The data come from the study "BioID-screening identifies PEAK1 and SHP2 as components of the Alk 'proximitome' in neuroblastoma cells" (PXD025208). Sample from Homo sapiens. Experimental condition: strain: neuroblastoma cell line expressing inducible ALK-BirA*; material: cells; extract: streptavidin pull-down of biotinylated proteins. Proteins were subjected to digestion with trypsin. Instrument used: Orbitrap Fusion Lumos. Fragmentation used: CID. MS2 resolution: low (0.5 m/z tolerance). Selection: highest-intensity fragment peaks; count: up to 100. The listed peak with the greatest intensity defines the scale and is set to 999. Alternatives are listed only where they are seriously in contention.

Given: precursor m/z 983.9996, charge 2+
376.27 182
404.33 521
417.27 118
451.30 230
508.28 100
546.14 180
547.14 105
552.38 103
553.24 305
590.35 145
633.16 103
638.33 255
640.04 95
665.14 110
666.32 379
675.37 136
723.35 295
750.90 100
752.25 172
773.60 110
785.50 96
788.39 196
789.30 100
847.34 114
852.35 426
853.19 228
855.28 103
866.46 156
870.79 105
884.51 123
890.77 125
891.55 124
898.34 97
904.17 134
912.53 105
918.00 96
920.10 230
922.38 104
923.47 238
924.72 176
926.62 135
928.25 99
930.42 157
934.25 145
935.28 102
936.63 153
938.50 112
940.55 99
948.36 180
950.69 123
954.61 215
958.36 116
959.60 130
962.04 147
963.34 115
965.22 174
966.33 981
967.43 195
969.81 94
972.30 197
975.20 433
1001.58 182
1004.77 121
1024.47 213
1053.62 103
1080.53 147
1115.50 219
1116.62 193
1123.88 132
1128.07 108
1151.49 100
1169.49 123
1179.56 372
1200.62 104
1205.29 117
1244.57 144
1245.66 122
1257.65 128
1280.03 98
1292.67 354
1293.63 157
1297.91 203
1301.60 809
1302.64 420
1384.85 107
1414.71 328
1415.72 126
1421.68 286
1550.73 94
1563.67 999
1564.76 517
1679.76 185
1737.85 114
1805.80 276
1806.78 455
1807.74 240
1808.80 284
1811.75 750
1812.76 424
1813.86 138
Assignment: [+304.2071]-VC[+45.9877]IGENNVIEEEIR
Confidence: firm, 99%
Modifications: a TMTpro tag on the N-terminus and methylthio (MMTS) blocking on C2
Formula: C76[13C]7H140N20[15N]2O28S2
Precursor error: +1.1 ppm
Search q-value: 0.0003
From protein: ALK tyrosine kinase receptor (ALK, Q9UM73)
Residues: 793-806
Taxon: Homo sapiens
Residues the ladder does not order: I13-R14
Marked peaks: 376.27 (a1); 404.33 (b1); 417.27 (y3); 546.14 (y4); 553.24 (b2); 638.33 (a3); 666.32 (b3); 675.37 (y5); 723.35 (b4); 788.39 (y6); 789.30 (y6 iso1); 852.35 (b5); 853.19 (b5 iso1); 938.50 (a6); 948.36 (b6-H2O); 966.33 (b6); 967.43 (b6 iso1); 975.20 (prec-H2O^2); 1001.58 (y8); 1080.53 (b7); 1115.50 (y9); 1116.62 (y9 iso1); 1179.56 (b8); 1244.57 (y10); 1245.66 (y10 iso1); 1292.67 (b9); 1293.63 (b9 iso1); 1301.60 (y11); 1302.64 (y11 iso1); 1414.71 (y12); 1415.72 (y12 iso1); 1421.68 (b10); 1550.73 (b11); 1563.67 (y13); 1564.76 (y13 iso1); 1679.76 (b12)